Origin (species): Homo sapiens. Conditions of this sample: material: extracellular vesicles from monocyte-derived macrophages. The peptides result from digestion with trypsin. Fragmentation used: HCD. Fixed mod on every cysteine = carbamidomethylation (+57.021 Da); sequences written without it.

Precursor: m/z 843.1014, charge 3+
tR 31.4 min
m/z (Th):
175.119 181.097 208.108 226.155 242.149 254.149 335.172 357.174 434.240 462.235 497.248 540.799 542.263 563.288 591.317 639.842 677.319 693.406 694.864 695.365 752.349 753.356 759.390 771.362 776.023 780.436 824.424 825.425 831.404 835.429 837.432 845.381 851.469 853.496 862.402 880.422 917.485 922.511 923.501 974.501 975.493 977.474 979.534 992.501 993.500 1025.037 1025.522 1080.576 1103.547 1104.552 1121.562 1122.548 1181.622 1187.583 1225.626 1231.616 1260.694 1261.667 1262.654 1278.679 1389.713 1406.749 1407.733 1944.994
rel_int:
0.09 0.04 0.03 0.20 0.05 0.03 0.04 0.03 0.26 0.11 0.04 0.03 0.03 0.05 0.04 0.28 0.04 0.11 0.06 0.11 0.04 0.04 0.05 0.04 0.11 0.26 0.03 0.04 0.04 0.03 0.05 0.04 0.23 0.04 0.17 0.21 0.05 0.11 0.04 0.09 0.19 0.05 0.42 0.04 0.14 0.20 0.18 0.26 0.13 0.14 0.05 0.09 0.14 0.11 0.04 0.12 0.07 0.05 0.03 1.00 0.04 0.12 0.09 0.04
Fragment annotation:
175.119,y1 +R
693.406,y6
780.436,y7 +S
851.469,y8 +A
922.511,y9 +A
979.534,y10 +G
1080.576,y11 +T
540.799,y11^2+
1181.622,y12 +T
591.317,y12^2+
1278.679,y13 +P
639.842,y13^2+
1406.749,y14 +Q
974.501,y19^2+
1025.037,y20^2+ +T
752.349,b8
880.422,b9 +Q
993.500,b10 +L
1121.562,b11 +Q
1260.694,y13-H2O
1261.667,y13-NH3
1389.713,y14-NH3
694.864,y14-H2O^2+
695.365,y14-NH3^2+
759.390,y15-NH3^2+
208.108,b2-H2O
462.235,b5-NH3
563.288,b6-NH3
677.319,b7-H2O
862.402,b9-H2O
975.493,b10-H2O
1103.547,b11-H2O
1104.552,b11-NH3
1231.616,b12-H2O
837.432,precursor-NH3^3+
242.149,int QL
254.149,int GPV
357.174,int PTTG
First choice: QPGPVTN[Deamidated]GQLQQPTTGAASGGYIKR (about even); or QPGPVTNGQ[Deamidated]LQQPTTGAASGGYIKR (about even); or QPGPVTNGQLQ[Deamidated]QPTTGAASGGYIKR (less likely)
Species: Homo sapiens